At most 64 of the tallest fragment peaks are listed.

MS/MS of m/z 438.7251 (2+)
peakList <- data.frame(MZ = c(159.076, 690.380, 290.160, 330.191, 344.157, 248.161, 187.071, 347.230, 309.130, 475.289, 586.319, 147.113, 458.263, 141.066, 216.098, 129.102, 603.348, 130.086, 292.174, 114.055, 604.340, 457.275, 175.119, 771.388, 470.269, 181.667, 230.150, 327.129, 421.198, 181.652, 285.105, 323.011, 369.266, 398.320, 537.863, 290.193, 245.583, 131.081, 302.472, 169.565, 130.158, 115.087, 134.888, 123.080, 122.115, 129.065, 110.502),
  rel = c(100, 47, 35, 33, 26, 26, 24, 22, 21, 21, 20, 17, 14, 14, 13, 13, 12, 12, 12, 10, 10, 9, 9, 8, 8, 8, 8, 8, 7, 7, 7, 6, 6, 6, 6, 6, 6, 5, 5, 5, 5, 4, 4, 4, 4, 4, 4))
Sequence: DASQQVTK
Confidence: very high
Modified residues: none | Formula: C35H61N11O15 | Theoretical neutral mass: 875.4349 Da | Mass error: +0.9 ppm | Intensity explained: 58% | Bond coverage: 6 of 7 | Species: Mycobacterium tuberculosis | Observed mass: 875.436 Da | Order not shown by the fragments: D1-A2
Labelled peaks:
y1 147.113
y2 248.161
y3 347.230
y4 475.289
y5 603.348
y6 690.380
b2 187.071
y1-H2O 129.102
y1-NH3 130.086
y2-H2O 230.150
y4-H2O 457.275
y4-NH3 458.263
y5-NH3 586.319
a2 159.076
SQ internal 216.098
SQQ internal 344.157

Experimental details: In terms of species, the sample is from Mycobacterium tuberculosis H37Rv. The sample was digested using trypsin. Instrument of acquisition: Orbitrap Eclipse.